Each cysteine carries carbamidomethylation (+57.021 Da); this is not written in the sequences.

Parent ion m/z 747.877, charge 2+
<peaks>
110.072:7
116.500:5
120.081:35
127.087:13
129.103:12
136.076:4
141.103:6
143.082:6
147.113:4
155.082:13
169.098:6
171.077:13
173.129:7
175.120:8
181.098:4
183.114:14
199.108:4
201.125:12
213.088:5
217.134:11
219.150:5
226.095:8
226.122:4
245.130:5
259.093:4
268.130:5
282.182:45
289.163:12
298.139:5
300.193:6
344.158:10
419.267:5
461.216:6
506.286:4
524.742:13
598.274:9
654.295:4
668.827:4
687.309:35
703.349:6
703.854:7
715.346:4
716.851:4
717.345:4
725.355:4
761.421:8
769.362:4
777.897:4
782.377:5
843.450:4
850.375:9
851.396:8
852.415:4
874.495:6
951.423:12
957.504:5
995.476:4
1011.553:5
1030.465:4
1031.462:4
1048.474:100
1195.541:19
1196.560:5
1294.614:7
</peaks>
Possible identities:
#1 VTVFPTYPEGDGGR (0.90)
Calculated monoisotopic mass: 1493.7151 Da; Matched intensity: 64%; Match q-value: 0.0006; Protein: Collagen alpha-1(XII) chain isoform X1 (COL12A1, A0ABM5GDJ7); Organism: Pogona vitticeps
Identified fragments:
y10: 1048.474
b3-H2O: 282.182
y7: 687.309
Imm-F: 120.081
y11: 1195.541
b2-H2O: 183.114
y10²⁺: 524.742
b2: 201.125
y3: 289.163
y9: 951.423
internal FP-CO: 217.134
y7²⁺: 344.158
y8: 850.375
y11²⁺: 598.274
y1: 175.120
a2: 173.129
y12: 1294.614
y5: 461.216
b3: 300.193
internal FP: 245.130
internal PT: 199.108
y10-H2O iso1: 1031.462
Imm-Y: 136.076
internal PT-H2O: 181.098
y10-H2O: 1030.465

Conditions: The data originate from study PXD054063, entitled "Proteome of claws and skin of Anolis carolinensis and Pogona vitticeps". Species listed for the study: Anolis carolinensis and Pogona vitticeps. Protein digestion was performed with trypsin. Acquisition details: instrument Orbitrap Exploris 480, fragmentation HCD.